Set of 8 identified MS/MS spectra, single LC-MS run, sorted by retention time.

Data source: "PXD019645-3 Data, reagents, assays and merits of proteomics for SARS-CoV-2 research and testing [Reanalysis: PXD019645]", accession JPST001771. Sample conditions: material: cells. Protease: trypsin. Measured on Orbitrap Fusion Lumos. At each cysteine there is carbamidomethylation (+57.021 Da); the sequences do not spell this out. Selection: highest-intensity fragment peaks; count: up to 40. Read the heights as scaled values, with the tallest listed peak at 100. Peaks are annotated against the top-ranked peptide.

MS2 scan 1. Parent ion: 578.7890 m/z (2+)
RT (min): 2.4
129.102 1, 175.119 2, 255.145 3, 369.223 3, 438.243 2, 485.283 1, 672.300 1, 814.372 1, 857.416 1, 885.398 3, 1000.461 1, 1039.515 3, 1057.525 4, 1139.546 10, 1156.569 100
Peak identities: 175.12 (y1+), 485.28 (y5+), 1000.46 (y9+), 672.30 (b5+), 814.37 (b7+), 885.40 (b8+), 255.15 (y2-NH3+), 857.42 (a8+), 1156.57 (precursor+)
Best hit: REQEEAAAPR
Probability: 90%
Calculated monoisotopic mass: 1155.5632 Da
Backbone bonds with an ion: 5 of 9

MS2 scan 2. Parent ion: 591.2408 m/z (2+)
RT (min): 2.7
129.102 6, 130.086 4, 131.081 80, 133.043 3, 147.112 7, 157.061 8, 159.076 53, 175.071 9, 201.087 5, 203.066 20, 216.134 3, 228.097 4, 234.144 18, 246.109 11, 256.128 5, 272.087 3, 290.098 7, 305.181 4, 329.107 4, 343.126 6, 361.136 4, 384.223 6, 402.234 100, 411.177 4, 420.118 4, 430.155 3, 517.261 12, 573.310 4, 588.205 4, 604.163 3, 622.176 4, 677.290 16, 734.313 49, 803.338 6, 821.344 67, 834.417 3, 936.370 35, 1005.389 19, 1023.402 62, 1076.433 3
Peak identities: 147.11 (y1+), 234.14 (y2+), 305.18 (y3+), 402.23 (y4+), 517.26 (y5+), 677.29 (y6+), 734.31 (y7+), 821.34 (y8+), 411.18 (y8++), 936.37 (y9+), 1023.40 (y10+), 159.08 (b2+), 246.11 (b3+), 361.14 (b4+), 129.10 (y1-H2O+), 130.09 (y1-NH3+), 216.13 (y2-H2O+), 384.22 (y4-H2O+), 803.34 (y8-H2O+), 1005.39 (y10-H2O+), 1076.43 (y11-H2O+), 228.10 (b3-H2O+), 343.13 (b4-H2O+), 430.16 (b5-H2O+), 131.08 (a2+), 175.07 (int SD-CO), 203.07 (int SD), 256.13 (int PAS), 272.09 (int SDS-H2O), 290.10 (int SDS), 420.12 (int DSGC), 133.04 (imm(C(cam)))
Best hit: SASDSGCDPASK
Probability: 99%
Calculated monoisotopic mass: 1180.4666 Da
Backbone bonds with an ion: 10 of 11

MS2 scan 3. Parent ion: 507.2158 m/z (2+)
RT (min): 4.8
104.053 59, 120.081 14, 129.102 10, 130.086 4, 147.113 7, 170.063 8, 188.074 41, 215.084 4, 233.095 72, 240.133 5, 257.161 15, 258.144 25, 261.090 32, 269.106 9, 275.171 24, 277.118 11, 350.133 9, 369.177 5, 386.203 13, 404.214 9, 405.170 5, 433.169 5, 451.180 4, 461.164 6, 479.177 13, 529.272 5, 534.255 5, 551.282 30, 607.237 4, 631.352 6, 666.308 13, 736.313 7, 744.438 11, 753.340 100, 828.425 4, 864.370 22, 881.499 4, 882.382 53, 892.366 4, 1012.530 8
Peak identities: 147.11 (y1+), 275.17 (y2+), 404.21 (y3+), 551.28 (y4+), 666.31 (y5+), 753.34 (y6+), 882.38 (y7+), 261.09 (b2+), 129.10 (y1-H2O+), 130.09 (y1-NH3+), 257.16 (y2-H2O+), 258.14 (y2-NH3+), 386.20 (y3-H2O+), 534.26 (y4-NH3+), 736.31 (y6-NH3+), 864.37 (y7-H2O+), 233.10 (a2+), 277.12 (int FE), 350.13 (int SDF), 479.18 (int ESDF), 104.05 (imm(M)), 120.08 (imm(F))
Best hit: MESDFEQK
Probability: 99%
Calculated monoisotopic mass: 1012.4172 Da
Backbone bonds with an ion: 7 of 7

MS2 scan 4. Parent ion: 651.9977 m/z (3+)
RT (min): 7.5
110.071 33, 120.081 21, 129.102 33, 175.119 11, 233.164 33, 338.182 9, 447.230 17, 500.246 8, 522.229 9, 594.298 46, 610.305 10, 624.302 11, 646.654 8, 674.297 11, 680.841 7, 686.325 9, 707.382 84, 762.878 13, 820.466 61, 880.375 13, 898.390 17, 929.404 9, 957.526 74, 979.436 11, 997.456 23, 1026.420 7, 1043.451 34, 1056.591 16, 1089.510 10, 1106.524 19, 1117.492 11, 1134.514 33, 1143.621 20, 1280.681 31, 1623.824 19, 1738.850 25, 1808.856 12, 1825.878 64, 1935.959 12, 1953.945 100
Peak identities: 175.12 (y1+), 447.23 (y4+), 594.30 (y5+), 707.38 (y6+), 820.47 (y7+), 957.53 (y8+), 1056.59 (y9+), 1143.62 (y10+), 1280.68 (y11+), 762.88 (y13++), 1623.82 (y14+), 1738.85 (y15+), 1825.88 (y16+), 674.30 (b6+), 898.39 (b8+), 997.46 (b9+), 1134.51 (b10+), 624.30 (b11++), 680.84 (b12++), 1808.86 (y16-NH3+), 880.38 (b8-H2O+), 979.44 (b9-H2O+), 1117.49 (b10-NH3+), 1106.52 (a10+), 110.07 (imm(H)), 120.08 (imm(F))
Best hit: KSDVEDHSVHLLFSANR
Probability: 99%
Calculated monoisotopic mass: 1952.9704 Da
Backbone bonds with an ion: 13 of 16

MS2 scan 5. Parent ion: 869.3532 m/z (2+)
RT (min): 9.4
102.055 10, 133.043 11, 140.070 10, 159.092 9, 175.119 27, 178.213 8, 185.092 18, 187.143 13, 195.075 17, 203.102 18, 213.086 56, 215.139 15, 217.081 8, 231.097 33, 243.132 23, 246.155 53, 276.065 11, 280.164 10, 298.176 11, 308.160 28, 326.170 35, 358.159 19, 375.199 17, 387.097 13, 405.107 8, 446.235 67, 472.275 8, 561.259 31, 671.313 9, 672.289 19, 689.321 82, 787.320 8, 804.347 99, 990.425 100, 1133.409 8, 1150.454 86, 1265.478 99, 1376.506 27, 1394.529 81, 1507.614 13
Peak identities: 175.12 (y1+), 246.16 (y2+), 375.20 (y3+), 446.24 (y4+), 561.26 (y5+), 689.32 (y6+), 804.35 (y7+), 990.43 (y8+), 1150.45 (y9+), 1265.48 (y10+), 1394.53 (y11+), 1507.61 (y12+), 231.10 (b2+), 671.31 (y6-H2O+), 672.29 (y6-NH3+), 787.32 (y7-NH3+), 1376.51 (y11-H2O+), 213.09 (b2-H2O+), 326.17 (b3-H2O+), 102.06 (a1+), 203.10 (a2+), 187.14 (int TI-CO), 215.14 (int TI), 243.13 (int IE), 276.07 (int DC), 358.16 (int IED), 387.10 (int EDC-H2O), 405.11 (int EDC), 133.04 (imm(C(cam))), 159.09 (imm(W))
Best hit: ETIEDCWDQDAEAR
Probability: 99%
Calculated monoisotopic mass: 1736.6948 Da
Backbone bonds with an ion: 12 of 13

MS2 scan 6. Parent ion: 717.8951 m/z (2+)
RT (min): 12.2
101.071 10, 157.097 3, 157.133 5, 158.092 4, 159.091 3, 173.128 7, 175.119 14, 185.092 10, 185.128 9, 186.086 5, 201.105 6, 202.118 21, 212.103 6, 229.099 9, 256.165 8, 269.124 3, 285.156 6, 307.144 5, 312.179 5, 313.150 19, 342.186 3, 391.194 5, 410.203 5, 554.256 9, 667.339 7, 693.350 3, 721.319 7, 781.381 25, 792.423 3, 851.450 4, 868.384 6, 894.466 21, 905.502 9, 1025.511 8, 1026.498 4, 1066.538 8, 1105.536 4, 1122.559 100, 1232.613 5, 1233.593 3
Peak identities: 851.45 (y7+), 1066.54 (y9+), 185.13 (b2+), 256.17 (b3+), 157.13 (a2+), 101.07 (imm(Q))
Best hit: LAALSQYEEVLAK
Probability: 90%
Calculated monoisotopic mass: 1433.7766 Da
Backbone bonds with an ion: 4 of 12

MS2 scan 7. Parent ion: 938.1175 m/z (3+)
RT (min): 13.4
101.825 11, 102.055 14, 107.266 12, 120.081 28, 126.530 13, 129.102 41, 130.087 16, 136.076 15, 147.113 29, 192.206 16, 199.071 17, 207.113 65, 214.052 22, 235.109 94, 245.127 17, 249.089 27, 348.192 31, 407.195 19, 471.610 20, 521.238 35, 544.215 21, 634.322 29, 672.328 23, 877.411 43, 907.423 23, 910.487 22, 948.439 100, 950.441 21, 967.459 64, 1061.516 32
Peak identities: 147.11 (y1+), 407.20 (y3+), 521.24 (y4+), 634.32 (y5+), 877.41 (y7+), 948.44 (y8+), 1061.52 (y9+), 235.11 (b2+), 348.19 (b3+), 129.10 (y1-H2O+), 130.09 (y1-NH3+), 207.11 (a2+), 249.09 (int TM(+15.99)), 102.06 (imm(E)), 120.08 (imm(F))
Best hit: SFLENQKPTSEEITM(+15.99)IADQLNMEK
Probability: 90%
Calculated monoisotopic mass: 2811.3307 Da
Backbone bonds with an ion: 9 of 23

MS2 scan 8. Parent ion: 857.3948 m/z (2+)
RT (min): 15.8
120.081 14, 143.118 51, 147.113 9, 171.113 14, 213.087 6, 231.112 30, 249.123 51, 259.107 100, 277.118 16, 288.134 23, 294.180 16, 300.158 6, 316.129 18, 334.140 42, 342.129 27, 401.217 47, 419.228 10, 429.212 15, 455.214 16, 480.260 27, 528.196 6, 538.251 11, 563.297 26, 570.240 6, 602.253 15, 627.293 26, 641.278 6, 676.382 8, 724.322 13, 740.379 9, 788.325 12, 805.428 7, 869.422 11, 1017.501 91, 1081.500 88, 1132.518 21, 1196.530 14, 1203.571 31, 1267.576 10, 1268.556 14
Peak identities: 147.11 (y1+), 294.18 (y2+), 480.26 (y3+), 627.29 (y4+), 740.38 (y5+), 869.42 (y6+), 1081.50 (y8+), 1196.53 (y9+), 277.12 (b2+), 334.14 (b3+), 563.30 (y4-CH4SO+), 676.38 (y5-CH4SO+), 805.43 (y6-CH4SO+), 1017.50 (y8-CH4SO+), 1203.57 (y10-CH4SO+), 259.11 (b2-H2O+), 316.13 (b3-H2O+), 429.21 (b4-H2O+), 249.12 (a2+), 143.12 (int GI-CO), 171.11 (int GI), 213.09 (int DP), 342.13 (int PDE), 455.21 (int PDEI), 788.33 (int PDEIM(+15.99)W), 120.08 (imm(F))
Best hit: EFGIADPDEIM(+15.99)WFK
Probability: 99%
Calculated monoisotopic mass: 1712.7756 Da
Backbone bonds with an ion: 10 of 13